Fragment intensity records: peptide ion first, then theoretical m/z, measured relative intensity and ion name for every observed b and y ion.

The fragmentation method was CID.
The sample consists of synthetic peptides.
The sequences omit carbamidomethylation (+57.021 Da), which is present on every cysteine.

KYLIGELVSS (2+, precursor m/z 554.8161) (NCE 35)
193.082:28 y2
292.150:6 y3
292.166:6 b2
405.234:21 y4
405.250:21 b3
409.245:2 b7 2+
458.779:10 b8 2+
502.295:36 b9 2+
518.334:40 b4
534.277:2 y5
575.355:2 b5
591.298:25 y6
704.383:30 y7
704.398:30 b6
817.467:21 y8
817.482:21 b7
916.550:100 b8
980.530:1 y9
1003.582:13 b9

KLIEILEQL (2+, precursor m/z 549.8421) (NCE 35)
242.186:14 b2
260.160:20 y2
299.202:1 b5 2+
355.270:23 b3
389.203:22 y3
420.265:14 b7 2+
484.295:80 b8 2+
484.313:80 b4
502.287:61 y4
597.397:100 b5
615.371:15 y5
710.481:56 b6
744.414:19 y6
839.524:46 b7
857.498:3 y7
967.582:35 b8
970.582:1 y8

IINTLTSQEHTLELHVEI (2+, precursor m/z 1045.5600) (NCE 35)
341.218:1 b3
360.213:1 y3
442.266:3 b4
497.272:13 y4
555.350:4 b5
569.299:1 b10 2+
610.320:11 y10 2+
610.356:11 y5
656.398:4 b6
674.349:1 y11 2+
676.364:1 b12 2+
717.865:1 y12 2+
739.398:12 y6
740.886:6 b13 2+
743.430:1 b7
768.389:4 y13 2+
797.428:3 b14 2+
824.931:2 y14 2+
852.483:36 y7
865.957:67 b15 2+
871.488:4 b8
875.455:6 y15 2+
915.491:100 b16 2+
932.476:20 y16 2+
953.530:15 y8
980.013:95 b17 2+
989.018:6 y17 2+
1000.531:12 b9
1090.589:10 y9
1137.590:10 b10
1219.632:9 y10
1238.638:10 b11
1347.690:5 y11
1351.722:11 b12
1434.722:13 y12
1480.764:23 b13
1535.770:21 y13
1593.848:34 b14
1648.854:3 y14
1730.907:2 b15
1749.902:1 y15
1829.976:1 b16
1863.945:1 y16

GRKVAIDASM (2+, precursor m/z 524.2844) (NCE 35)
150.058:5 y1
214.130:4 b2
237.090:36 y2
308.127:10 y3
313.211:16 b6 2+
342.225:13 b3
370.724:60 b7 2+
406.243:52 b8 2+
417.723:4 y8 2+
423.154:20 y4
441.293:100 b4
449.759:84 b9 2+
512.330:22 b5
536.238:6 y5
607.276:6 y6
625.414:80 b6
706.344:7 y7
740.441:60 b7
811.478:41 b8
834.439:3 y8
898.510:10 b9

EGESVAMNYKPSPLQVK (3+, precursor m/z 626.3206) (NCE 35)
187.071:3 b2
244.166:1 y4 2+
246.181:2 y2
316.114:3 b3
336.208:1 y6 2+
374.240:1 y3
403.146:1 b4
448.782:2 y8 2+
487.324:1 y4
502.214:3 b5
555.250:16 b10 2+
573.251:3 b6
584.377:5 y5
603.777:3 b11 2+
671.409:2 y6
695.819:1 b13 2+
704.292:1 b7
752.361:1 b14 2+
768.461:18 y7
781.424:100 y14 2+
816.390:2 b15 2+
818.335:1 b8
845.945:15 y15 2+
865.925:1 b16 2+
874.456:9 y16 2+
896.556:1 y8
981.398:3 b9
1059.620:1 y9
1109.493:1 b10
1173.663:1 y10
1375.740:1 y12

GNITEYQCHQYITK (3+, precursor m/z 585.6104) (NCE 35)
172.072:12 b2
181.126:1 y3 2+
248.160:1 y2
285.156:27 b3
361.245:1 y3
386.203:12 b4
395.216:2 y6 2+
475.232:9 y7 2+
515.246:7 b5
524.308:2 y4
539.261:11 y8 2+
620.793:100 y9 2+
652.366:1 y5
678.309:2 b6
697.793:1 b11 2+
754.335:2 b12 2+
789.425:1 y6
806.368:1 b7
849.401:1 y13 2+
949.456:1 y7
966.399:1 b8
1077.515:1 y8
1240.578:1 y9

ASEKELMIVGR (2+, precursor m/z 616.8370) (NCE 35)
175.119:2 y1
232.140:12 y2
273.132:1 b5 2+
288.119:3 b3
288.170:3 y5 2+
329.674:1 b6 2+
331.209:21 y3
395.194:1 b7 2+
409.234:2 y7 2+
416.214:13 b4
444.293:56 y4
473.281:21 y8 2+
501.270:6 b9 2+
537.802:11 y9 2+
545.257:21 b5
575.333:49 y5
581.318:26 y10 2+
658.341:15 b6
688.417:74 y6
789.381:11 b7
817.460:100 y7
902.465:12 b8
945.555:15 y8
1001.534:10 b9
1058.555:3 b10
1074.598:3 y9
1161.630:1 y10

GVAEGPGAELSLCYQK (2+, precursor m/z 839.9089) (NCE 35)
275.171:3 y2
357.177:6 b4
414.198:5 b5
438.235:16 y3
511.251:2 b6
568.273:3 b7
584.787:1 y10 2+
598.265:49 y4
633.313:40 y11 2+
639.310:20 b8
661.824:68 y12 2+
711.349:33 y5
726.345:48 y13 2+
761.864:93 y14 2+
768.352:24 b9
798.381:77 y6
811.398:2 y15 2+
881.436:33 b10
911.466:61 y7
968.468:15 b11
1040.508:79 y8
1081.552:30 b12
1111.545:16 y9
1168.567:7 y10
1241.583:15 b13
1265.620:100 y11
1322.641:82 y12
1404.646:13 b14
1451.683:6 y13
1522.721:3 y14
1532.705:16 b15

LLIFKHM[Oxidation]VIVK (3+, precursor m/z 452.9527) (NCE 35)
147.113:1 y1
180.136:1 y3 2+
227.175:11 b2
246.181:1 y2
303.188:1 y5 2+
308.215:1 b5 2+
340.259:2 b3
359.265:1 y3
371.718:1 y6 2+
435.765:2 y7 2+
458.334:1 y4
487.328:1 b4
499.796:1 b8 2+
509.299:11 y8 2+
565.841:100 y9 2+
605.369:3 y5
605.873:3 b10 2+
615.423:1 b5
622.383:12 y10 2+
742.428:2 y6
752.482:1 b6
998.586:1 b8
1111.670:1 b9